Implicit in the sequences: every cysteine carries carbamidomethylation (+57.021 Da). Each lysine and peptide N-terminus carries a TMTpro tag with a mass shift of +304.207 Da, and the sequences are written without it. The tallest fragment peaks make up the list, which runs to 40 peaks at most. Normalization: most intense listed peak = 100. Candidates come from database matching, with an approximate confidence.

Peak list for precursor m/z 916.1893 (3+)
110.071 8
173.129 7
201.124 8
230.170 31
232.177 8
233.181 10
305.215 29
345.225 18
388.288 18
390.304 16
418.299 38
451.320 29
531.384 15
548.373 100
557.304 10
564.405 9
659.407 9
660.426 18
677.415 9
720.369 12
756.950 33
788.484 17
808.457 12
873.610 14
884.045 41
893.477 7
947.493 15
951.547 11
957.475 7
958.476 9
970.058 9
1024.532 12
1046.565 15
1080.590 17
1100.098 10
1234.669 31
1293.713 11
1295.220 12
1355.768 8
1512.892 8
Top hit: ILEQYEKPLSEMEPK (confidence 99%)
PTMs: only the fixed ones; Elemental formula: C106[13C]21H207N21[15N]6O36S; Calculated monoisotopic mass: 2745.5444 Da; Error: +0.6 ppm; Explained intensity: 63%; Source protein: Rho guanine nucleotide exchange factor 10 (ARHGEF10, O15013); Position in protein: 443-457; Protein's organism: Homo sapiens; Order not shown by the fragments: P8-L9, S10-E11
Marked peaks: 451.32 y1+ +K, 548.37 y2+ +P, 677.42 y3+ +E, 808.46 y4+ +M, 1024.53 y6+ +SE, 1234.67 y8+ +PL, 418.30 b1+ +I, 531.38 b2+ +L, 660.43 b3+ +E, 788.48 b4+ +Q, 951.55 b5+ +Y, 1080.59 b6+ +E, 1512.89 b7+ +K, 756.95 b7++, 970.06 b11++, 1100.10 b13++ +ME, 659.41 y3-H2O+, 390.30 a1+, 173.13 int. LS-CO, 201.12 int. LS, 305.22 intact tag

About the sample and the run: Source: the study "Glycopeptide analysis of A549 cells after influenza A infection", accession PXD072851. Experimental condition: organism: Homo sapiens; influenza A virus; strain: A549; material: cells; fraction: F14. Proteins were cut into peptides with trypsin. The spectra were recorded with HCD fragmentation.